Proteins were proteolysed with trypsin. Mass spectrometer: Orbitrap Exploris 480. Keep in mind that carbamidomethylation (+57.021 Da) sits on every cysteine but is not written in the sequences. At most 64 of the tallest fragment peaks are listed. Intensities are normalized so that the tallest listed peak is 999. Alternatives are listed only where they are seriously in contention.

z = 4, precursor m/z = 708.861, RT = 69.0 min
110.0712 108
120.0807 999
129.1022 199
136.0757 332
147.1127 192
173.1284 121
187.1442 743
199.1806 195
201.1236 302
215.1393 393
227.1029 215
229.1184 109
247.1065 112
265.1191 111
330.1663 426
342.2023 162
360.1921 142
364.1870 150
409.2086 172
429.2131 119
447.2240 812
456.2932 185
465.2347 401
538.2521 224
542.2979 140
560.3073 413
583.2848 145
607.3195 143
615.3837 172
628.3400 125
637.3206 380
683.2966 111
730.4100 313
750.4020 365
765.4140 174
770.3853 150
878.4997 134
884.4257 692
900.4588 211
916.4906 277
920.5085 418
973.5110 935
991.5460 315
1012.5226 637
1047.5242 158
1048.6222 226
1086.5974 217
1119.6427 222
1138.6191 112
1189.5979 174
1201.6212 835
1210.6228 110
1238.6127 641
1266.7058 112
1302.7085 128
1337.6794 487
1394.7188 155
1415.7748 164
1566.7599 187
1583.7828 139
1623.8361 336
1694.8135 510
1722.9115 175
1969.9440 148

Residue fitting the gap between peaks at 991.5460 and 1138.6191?
A gap of 147.0731 fits phenylalanine (F), residue mass 147.0684.

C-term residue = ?
Residue: lysine (K).

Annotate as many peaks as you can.
147.1127 y1
409.2086 y3
538.2521 y4
637.3206 y5
750.4020 y6
920.5085 y8
991.5460 y9
1138.6191 y10
1012.5226 b9
1238.6127 b11
1337.6794 b12
1394.7188 b13
1566.7599 b15
1694.8135 b16
1969.9440 b19
129.1022 y1-18
1210.6228 a11
342.2023 int. IVE
110.0712 immonium H
120.0807 immonium F
136.0757 immonium Y

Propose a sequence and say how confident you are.
KAIDHGIYNPEVGN[Deamidated]GQFAGLIVEFDK, 90%